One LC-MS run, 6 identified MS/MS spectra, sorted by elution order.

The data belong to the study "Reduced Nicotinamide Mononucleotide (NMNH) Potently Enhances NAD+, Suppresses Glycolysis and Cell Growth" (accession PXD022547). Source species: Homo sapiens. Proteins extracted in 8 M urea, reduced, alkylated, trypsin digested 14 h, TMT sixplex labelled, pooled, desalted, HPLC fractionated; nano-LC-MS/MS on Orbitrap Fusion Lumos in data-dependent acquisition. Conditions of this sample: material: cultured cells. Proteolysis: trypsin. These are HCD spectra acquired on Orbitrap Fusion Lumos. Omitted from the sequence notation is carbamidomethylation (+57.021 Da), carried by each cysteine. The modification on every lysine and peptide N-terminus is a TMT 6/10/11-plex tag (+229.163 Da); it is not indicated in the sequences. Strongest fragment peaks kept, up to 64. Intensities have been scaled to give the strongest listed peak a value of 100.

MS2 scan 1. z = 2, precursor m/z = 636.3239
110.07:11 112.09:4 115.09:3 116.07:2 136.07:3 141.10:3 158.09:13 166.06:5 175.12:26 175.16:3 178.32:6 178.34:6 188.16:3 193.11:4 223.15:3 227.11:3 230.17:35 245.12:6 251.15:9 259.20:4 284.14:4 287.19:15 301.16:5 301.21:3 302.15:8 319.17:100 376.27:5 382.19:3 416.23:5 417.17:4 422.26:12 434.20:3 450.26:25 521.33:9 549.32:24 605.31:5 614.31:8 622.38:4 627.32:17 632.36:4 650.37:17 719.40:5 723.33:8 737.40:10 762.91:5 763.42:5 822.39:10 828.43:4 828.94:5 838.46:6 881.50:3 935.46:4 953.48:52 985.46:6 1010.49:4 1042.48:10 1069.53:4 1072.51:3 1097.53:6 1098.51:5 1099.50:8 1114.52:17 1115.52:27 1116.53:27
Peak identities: 112.09 R-NH3 immonium, 136.07 Y immonium, 158.09 y(1)-NH3, 175.12 y(1), 230.17 tag ion, 245.12 y(2)-NH3, 259.20 a(1), 287.19 b(1), 301.16 y(3)-H2O, 302.15 y(3)-NH3, 319.17 y(3), 417.17 y(4)-NH3, 422.26 a(2), 434.20 y(4), 450.26 b(2), 521.33 a(3), 549.32 b(3), 622.38 a(4), 627.32 precursor-H2O^2, 632.36 b(4)-H2O, 650.37 b(4), 719.40 b(5)-H2O, 723.33 y(7), 737.40 b(5), 822.39 y(8), 838.46 b(6), 935.46 b(7)-H2O, 953.48 b(7), 985.46 y(9), 1010.49 b(8), 1097.53 b(9)
Ranked matches:
1) GYVTSTDGSR (prob. 0.99)

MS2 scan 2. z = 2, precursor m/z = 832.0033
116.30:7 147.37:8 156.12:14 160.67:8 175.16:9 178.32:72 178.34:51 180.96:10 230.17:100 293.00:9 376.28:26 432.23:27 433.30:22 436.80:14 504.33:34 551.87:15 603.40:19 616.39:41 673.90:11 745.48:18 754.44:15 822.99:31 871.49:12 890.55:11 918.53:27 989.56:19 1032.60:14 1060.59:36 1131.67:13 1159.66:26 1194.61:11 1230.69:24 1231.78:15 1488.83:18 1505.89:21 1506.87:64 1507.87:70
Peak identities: 230.17 tag ion, 376.28 y(1), 432.23 b(2), 433.30 y(2), 504.33 y(3), 551.87 y(7)^2, 603.40 y(4), 616.39 y(8)^2, 673.90 y(9)^2, 745.48 y(6), 822.99 precursor-H2O^2, 918.53 b(4), 989.56 b(5), 1032.60 a(6), 1060.59 b(6), 1131.67 a(7), 1159.66 b(7), 1230.69 b(8), 1231.78 y(8)
Ranked matches:
1) SDEKAAVAGK (prob. 0.99)

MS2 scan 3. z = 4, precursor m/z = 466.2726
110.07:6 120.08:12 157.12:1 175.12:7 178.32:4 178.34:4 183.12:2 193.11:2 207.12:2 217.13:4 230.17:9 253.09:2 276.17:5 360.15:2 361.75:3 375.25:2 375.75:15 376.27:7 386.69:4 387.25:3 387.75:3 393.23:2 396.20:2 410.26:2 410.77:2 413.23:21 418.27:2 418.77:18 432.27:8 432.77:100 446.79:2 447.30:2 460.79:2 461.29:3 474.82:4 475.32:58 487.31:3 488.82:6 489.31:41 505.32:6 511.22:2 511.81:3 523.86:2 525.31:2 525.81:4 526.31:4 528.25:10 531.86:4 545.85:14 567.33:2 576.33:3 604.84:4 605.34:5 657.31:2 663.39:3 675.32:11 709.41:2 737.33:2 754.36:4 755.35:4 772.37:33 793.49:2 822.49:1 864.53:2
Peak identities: 110.07 H immonium, 120.08 F immonium, 175.12 y(1), 207.12 y(3)^2, 230.17 tag ion, 253.09 int DH, 276.17 y(2), 360.15 int PFD, 375.75 b(2)^2, 386.69 y(6)^2, 393.23 b(1), 396.20 y(3)-NH3, 413.23 y(3), 432.77 b(3)^2, 489.31 b(4)^2, 511.22 y(4)-NH3, 528.25 y(4), 545.85 b(5)^2, 657.31 y(5)-H2O, 675.32 y(5), 754.36 y(6)-H2O, 755.35 y(6)-NH3, 772.37 y(6), 864.53 b(3)
Ranked matches:
1) YKNILPFDHTR (prob. 0.99)

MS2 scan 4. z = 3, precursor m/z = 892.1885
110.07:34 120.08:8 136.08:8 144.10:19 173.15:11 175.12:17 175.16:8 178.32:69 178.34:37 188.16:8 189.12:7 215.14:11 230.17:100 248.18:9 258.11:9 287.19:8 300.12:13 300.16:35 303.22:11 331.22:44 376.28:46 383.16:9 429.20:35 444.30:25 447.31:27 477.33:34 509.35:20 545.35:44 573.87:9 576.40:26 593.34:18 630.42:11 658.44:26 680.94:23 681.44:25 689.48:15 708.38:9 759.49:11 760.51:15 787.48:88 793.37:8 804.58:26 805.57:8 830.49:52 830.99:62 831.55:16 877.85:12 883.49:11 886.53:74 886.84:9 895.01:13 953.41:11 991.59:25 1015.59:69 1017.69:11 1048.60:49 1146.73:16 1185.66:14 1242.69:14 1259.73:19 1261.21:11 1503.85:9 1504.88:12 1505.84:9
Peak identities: 215.14 int IT, 230.17 tag ion, 300.12 int PSD, 303.22 a(1), 331.22 b(1), 376.28 y(1), 444.30 b(2), 447.31 y(2), 509.35 y(5)^2, 545.35 b(3), 573.87 y(6)^2, 658.44 b(4), 680.94 y(8)^2, 681.44 y(8)^2 13C, 759.49 a(5), 787.48 b(5), 804.58 y(3), 830.49 y(11)^2, 830.99 y(11)^2 13C, 895.01 y(12)^2, 1015.59 b(7), 1017.69 y(5), 1146.73 y(6)
Ranked matches:
1) TITLEVEPSDTIENVKAK (prob. 0.99)

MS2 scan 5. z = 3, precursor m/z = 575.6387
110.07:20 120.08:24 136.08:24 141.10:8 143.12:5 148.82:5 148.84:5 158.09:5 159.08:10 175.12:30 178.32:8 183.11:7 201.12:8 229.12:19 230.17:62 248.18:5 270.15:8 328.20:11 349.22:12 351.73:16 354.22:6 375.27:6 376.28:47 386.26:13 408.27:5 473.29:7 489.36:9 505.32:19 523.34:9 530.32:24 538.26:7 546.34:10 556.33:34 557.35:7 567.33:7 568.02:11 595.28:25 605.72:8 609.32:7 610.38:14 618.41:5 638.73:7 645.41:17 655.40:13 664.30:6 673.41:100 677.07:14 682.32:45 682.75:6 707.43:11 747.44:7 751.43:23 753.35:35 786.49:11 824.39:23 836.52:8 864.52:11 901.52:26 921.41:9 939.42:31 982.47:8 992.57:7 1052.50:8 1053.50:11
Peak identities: 120.08 F immonium, 158.09 y(1)-NH3, 159.08 int AS, 175.12 y(1), 183.11 int TV-H2O, 201.12 int TV, 229.12 int ID, 230.17 tag ion, 386.26 b(2), 473.29 b(3), 538.26 y(4), 556.33 b(4)-H2O, 595.28 y(5), 645.41 a(5), 655.40 b(5)-H2O, 664.30 y(6)-H2O, 673.41 b(5), 682.32 y(6), 753.35 y(7), 786.49 b(6), 824.39 y(8), 901.52 b(7), 921.41 y(9)-H2O, 939.42 y(9), 1052.50 y(10)
Ranked matches:
1) GVSTVIDAASGTFDR (prob. 0.99)

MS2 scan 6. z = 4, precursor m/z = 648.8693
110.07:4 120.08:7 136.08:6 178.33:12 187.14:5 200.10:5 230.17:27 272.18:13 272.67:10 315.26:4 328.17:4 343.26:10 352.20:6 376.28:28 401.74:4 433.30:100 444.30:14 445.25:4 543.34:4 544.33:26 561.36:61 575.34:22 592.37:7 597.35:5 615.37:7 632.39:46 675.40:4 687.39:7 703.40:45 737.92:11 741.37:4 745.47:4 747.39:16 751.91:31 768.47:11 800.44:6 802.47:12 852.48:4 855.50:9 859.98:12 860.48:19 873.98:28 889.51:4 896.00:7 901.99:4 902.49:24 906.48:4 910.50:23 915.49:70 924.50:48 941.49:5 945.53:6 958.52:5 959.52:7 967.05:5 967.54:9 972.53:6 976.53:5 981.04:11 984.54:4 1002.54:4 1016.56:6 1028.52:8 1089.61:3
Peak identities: 120.08 F immonium, 200.10 int AQ, 230.17 tag ion, 272.67 y(3)-NH3^2, 315.26 a(1), 343.26 b(1), 376.28 y(1), 433.30 y(2), 444.30 b(2), 543.34 y(3)-H2O, 544.33 y(3)-NH3, 561.36 y(3), 575.34 b(3), 615.37 y(4)-NH3, 632.39 y(4), 687.39 b(10)^2, 703.40 b(4), 745.47 y(5), 751.91 b(11)^2, 800.44 b(12)^2, 802.47 b(5), 852.48 y(13)^2, 873.98 b(13)^2, 896.00 y(14)^2, 915.49 b(14)-H2O^2, 924.50 b(14)^2, 958.52 b(7)-H2O, 972.53 b(15)-NH3^2, 976.53 b(7), 981.04 b(15)^2, 1016.56 b(16)^2, 1089.61 b(8)
Ranked matches:
1) LTMQVSSLQREPFTIAQGK (prob. 0.99)
Another precursor seems to contribute: EASMVITESPAALQLR/3 at m/z 649.03, with 747.39 b(5), 768.47 y(7), 855.50 y(8), 860.48 b(6), 984.54 y(9)